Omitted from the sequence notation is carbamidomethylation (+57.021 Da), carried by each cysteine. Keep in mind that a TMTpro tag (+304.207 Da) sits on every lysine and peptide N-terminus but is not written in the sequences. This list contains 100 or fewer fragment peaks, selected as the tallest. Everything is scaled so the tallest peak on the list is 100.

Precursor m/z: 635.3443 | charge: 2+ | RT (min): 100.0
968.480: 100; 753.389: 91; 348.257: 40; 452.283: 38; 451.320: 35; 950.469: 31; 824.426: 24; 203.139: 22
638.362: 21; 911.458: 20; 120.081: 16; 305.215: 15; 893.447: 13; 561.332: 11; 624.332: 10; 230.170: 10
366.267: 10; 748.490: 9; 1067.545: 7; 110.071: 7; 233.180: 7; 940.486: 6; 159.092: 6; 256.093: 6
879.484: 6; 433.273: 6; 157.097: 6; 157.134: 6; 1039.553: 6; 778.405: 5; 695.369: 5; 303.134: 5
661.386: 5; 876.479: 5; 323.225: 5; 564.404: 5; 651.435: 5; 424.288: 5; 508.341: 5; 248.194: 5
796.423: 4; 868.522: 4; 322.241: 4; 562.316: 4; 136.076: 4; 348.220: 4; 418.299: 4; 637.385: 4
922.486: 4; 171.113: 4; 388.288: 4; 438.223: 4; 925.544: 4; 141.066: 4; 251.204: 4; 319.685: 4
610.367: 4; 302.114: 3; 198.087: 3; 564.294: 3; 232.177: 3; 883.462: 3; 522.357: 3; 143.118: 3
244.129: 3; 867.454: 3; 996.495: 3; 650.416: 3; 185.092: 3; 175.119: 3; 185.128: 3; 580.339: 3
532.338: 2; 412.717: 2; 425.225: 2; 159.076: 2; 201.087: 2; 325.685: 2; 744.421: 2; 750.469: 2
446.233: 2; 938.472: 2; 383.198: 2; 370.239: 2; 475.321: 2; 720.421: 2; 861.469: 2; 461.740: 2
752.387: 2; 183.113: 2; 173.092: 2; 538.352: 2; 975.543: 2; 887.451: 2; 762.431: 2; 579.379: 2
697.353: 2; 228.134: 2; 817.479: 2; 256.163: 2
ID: FWDASGVAL
Assignment confidence: 99%
Modified residues: only the fixed ones | Monoisotopic mass: 1268.6726 Da | Precursor error: +1.2 ppm | Intensity explained: 57% | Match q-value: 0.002 | Observed mass: 1268.674 Da | Peptide ends: one end was not made by the enzyme | Residues the ladder does not order: A8-L9
Interpreted peaks: 120.081 imm(F), 141.066 internal AS-H2O, 143.118 internal VA-CO, 157.097 internal GV, 159.076 internal AS, 159.092 imm(W), 171.113 internal VA, 185.128 y2-H2O, 203.139 y2, 228.134 internal GVA, 244.129 internal SGV, 302.114 internal WD, 305.215 cleaved tag, 424.288 a1, 452.283 b1, 610.367 a2, 638.362 b2, 753.389 b3, 824.426 b4, 883.462 a5, 893.447 b5-H2O, 911.458 b5, 940.486 a6, 950.469 b6-H2O, 968.480 b6, 1039.553 a7, 1067.545 b7

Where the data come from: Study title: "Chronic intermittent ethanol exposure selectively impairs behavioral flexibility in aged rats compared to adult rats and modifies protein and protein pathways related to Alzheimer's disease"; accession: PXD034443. The sample originates from Rattus norvegicus. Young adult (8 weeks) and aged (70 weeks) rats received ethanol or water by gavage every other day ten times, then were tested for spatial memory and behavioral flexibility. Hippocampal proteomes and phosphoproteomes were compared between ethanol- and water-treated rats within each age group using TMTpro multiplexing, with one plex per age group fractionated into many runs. Sample details: material: hippocampus; time: aged (70 weeks old at start); tmt mix: ethanol gavage and water gavage rats; fraction: 8. Digestion was done with trypsin. Source instrument: Q Exactive HF.